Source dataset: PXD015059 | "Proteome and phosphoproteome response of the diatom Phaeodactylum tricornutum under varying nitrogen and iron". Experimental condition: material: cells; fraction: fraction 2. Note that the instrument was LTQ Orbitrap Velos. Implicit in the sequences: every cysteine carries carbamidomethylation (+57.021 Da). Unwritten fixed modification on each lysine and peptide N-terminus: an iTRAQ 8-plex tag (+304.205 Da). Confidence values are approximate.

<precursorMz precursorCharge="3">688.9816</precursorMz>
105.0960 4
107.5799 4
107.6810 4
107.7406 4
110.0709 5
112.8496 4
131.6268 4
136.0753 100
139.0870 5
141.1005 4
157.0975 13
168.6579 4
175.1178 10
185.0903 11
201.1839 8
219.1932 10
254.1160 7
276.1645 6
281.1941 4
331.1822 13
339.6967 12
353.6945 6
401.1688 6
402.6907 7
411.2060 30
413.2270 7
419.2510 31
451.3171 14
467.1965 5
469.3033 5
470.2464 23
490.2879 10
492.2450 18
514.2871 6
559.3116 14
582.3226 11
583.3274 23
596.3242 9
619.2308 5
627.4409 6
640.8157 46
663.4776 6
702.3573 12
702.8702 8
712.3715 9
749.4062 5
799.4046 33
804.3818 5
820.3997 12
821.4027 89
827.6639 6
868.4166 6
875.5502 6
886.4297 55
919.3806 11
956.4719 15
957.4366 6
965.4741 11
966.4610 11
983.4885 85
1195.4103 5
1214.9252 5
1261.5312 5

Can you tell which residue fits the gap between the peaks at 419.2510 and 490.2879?
Observed difference: 71.0369. Matching residue: alanine (A). Residue mass: 71.0371.

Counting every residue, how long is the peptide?
Residue count: 15.

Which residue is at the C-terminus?
Arginine, i.e. R.

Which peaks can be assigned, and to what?
- 175.1178: y1 +R
- 276.1645: y2 +T
- 413.2270: y3 +H
- 470.2464: y4 +G
- 583.3274: y5 +I
- 712.3715: y6 +E
- 799.4046: y7 +S
- 886.4297: y8 +S
- 983.4885: y9 +P
- 492.2450: y9++
- 419.2510: b1 +N
- 490.2879: b2 +A
- 919.3806: b5 +S(+79.97)FD
- 868.4166: y8-H2O
- 965.4741: y9-H2O
- 966.4610: y9-NH3
- 559.3116: b3-H3PO4
- 821.4027: b5-H3PO4
- 157.0975: internal PS-CO
- 185.0903: internal PS
- 401.1688: internal PSSE
- 110.0709: immonium H
- 136.0753: immonium Y

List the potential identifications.
1. NAS(+79.97)FDYPSSEIGHTR 0.99

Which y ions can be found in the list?
y1, y2, y3, y4, y5, y6, y7, y8 and y9.